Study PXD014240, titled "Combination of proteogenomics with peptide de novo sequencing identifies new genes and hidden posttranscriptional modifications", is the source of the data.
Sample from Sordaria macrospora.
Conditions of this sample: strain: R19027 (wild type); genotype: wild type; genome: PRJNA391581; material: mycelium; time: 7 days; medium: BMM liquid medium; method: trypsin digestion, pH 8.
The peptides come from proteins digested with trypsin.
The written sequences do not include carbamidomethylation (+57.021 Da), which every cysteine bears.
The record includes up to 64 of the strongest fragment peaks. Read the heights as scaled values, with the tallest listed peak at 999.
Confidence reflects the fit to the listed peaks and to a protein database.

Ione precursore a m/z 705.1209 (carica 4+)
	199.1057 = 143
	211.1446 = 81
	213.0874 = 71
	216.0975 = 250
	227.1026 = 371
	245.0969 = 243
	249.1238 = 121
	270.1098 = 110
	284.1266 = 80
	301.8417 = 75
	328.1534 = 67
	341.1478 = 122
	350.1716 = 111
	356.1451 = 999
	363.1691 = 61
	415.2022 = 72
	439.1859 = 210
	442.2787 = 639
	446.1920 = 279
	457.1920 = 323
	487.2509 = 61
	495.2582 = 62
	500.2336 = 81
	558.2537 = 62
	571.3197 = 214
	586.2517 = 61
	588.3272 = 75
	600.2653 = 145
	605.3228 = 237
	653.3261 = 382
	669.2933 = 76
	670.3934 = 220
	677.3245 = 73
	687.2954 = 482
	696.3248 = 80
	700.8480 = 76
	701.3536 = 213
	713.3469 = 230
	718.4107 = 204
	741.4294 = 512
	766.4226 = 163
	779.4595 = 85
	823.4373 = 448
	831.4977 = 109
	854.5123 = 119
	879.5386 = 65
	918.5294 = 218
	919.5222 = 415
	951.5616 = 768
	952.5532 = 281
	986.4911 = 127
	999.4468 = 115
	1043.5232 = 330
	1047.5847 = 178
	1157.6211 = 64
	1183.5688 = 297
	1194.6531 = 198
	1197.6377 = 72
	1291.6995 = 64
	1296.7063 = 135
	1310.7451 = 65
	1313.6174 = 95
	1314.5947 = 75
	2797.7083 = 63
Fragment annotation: y9 (951.5616); y4 (442.2787); y7 (741.4294); b13 (1183.5688); int TGG (216.0975); y6 (670.3934); y5 (571.3197); int GPDA (341.1478); y8 (854.5123); b11 (999.4468); int GPD (270.1098); b11^2+ (500.2336); int PDA (284.1266); precursor-NH3^4+ (700.8480); b14 (1314.5947); y13 (1291.6995)
ID: GNARPTGGAGCIAMLVGPDAPIAVEPGLR
Certainty: 90%
Modifications: only the fixed ones | Molecular formula: C120H201N37O37S2 | Theoretical neutral mass: 2816.4426 Da | Precursor error: +4.2 ppm | Matched intensity: 30% | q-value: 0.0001 | Source protein: Hydroxymethylglutaryl-CoA synthase (SMACR_06340, A0A8S8ZYV6) | Protein positions: 155-183 | Organism: Sordaria macrospora | Observed mass: 2816.454 Da | Residues whose order the peaks leave open: G1-C11, I12-A13, L15-V16, G17-A20, P26-R29